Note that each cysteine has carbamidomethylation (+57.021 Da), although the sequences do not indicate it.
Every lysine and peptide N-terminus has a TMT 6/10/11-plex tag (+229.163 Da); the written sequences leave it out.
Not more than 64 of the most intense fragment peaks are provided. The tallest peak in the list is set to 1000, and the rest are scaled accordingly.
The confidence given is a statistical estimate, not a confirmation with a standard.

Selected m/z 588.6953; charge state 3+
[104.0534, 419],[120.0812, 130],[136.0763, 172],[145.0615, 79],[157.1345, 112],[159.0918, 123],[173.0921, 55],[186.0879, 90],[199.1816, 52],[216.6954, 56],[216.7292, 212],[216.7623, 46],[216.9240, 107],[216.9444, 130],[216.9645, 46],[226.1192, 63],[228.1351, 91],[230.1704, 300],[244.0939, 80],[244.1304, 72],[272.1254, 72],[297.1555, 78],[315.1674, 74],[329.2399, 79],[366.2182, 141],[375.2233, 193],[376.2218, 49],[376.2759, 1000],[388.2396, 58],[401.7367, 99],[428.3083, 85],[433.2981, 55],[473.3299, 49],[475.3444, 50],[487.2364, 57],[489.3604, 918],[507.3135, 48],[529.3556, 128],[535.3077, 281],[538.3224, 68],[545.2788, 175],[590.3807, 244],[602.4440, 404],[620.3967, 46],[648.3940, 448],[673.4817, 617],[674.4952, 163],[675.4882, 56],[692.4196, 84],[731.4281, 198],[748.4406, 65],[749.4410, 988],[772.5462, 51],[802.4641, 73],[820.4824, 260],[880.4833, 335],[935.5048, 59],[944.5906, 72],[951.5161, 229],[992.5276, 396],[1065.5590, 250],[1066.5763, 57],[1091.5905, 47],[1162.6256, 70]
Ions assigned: y1 = 376.28 | y2 = 489.36 | y3 = 602.44 | y4 = 673.48 | y5 = 772.55 | y7 = 944.59 | b2 = 388.24 | b3 = 535.31 | b4 = 648.39 | b5 = 749.44 | b6 = 820.48 | b7 = 935.50 | b8 = 992.53 | b9 = 1091.59 | b10 = 1162.63 | b5-H2O = 731.43 | b6-H2O = 802.46 | a3 = 507.31 | a4 = 620.40 | internal-TA = 173.09 | internal-GVA = 228.14 | internal-AN(+0.98)G = 244.09 | internal-N(+0.98)GV = 272.13 | Imm-F = 120.08 | cleaved tag = 230.17
Peptide matches:
- ASFITAN(+0.98)GVALLK (firm, 99%)
Modified residues: deamidation on N7
Elemental formula: C76[13C]8H140N16[15N]2O22
Mass error: +2.4 ppm
Bonds covered: 11 of 12
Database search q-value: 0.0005
Precursor neutral mass: 1763.064 Da
Order taken from the database: A1-S2

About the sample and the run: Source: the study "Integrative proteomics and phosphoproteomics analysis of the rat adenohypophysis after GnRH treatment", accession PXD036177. Organism: Rattus norvegicus. Sample details: material: adenohypophysis; multiplexed conditions: negative control and GnRH (gonadorelin) treated. Digestion: trypsin. Fragmentation was carried out by HCD, with Q Exactive HF as the instrument.